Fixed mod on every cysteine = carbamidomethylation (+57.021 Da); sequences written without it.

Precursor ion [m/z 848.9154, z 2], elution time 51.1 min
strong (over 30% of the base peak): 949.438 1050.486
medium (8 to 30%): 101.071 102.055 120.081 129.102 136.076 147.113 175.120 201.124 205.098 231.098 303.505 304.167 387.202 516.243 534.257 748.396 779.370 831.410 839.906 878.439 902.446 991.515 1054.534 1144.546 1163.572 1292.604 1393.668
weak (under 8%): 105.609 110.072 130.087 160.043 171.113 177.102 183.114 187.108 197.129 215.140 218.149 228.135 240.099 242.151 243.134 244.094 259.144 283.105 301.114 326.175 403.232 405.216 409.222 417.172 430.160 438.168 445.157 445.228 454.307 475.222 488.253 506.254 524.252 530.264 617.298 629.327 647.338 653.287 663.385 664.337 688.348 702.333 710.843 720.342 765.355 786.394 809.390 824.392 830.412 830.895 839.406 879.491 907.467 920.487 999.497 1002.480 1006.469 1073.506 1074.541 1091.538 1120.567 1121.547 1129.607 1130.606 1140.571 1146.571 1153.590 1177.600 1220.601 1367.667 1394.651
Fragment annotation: 101.071 is imm(Q), 102.055 is imm(E), 120.081 is imm(F), 175.120 is y1+, 177.102 is a2+, 183.114 is internal-VT-H2O, 197.129 is internal-IT-H2O, 201.124 is internal-VT, 205.098 is b2+, 215.140 is internal-IT, 231.098 is internal-TE, 243.134 is internal-EI, 304.167 is b3+, 387.202 is b4-H2O+, 405.216 is b4+, 409.222 is y3+, 445.228 is internal-TEIT, 475.222 is y8++, 516.243 is b5-H2O+, 524.252 is y4+, 534.257 is b5+, 629.327 is b6-H2O+, 647.338 is b6+, 653.287 is y5+, 748.396 is b7+, 839.906 is precursor-H2O++, 949.438 is y8+, 1050.486 is y9+, 1163.572 is y10+, 1292.604 is y11+, 1393.668 is y12+
ID: GFVTEITPQAEDFSR
Est. probability: 99%
Runners-up: n/a
Calculated mass: 1695.8104 Da
Observed mass: 1695.816 Da

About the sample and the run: Material from Cohnella sp. was analysed. Sample conditions: strain: 56 VKM B-36720; genome: JAZDQE000000000; material: culture supernatant (secretome); extract: in-gel tryptic digest. Proteolytic enzyme: trypsin. Spectra from Q Exactive HF, fragmentation method HCD.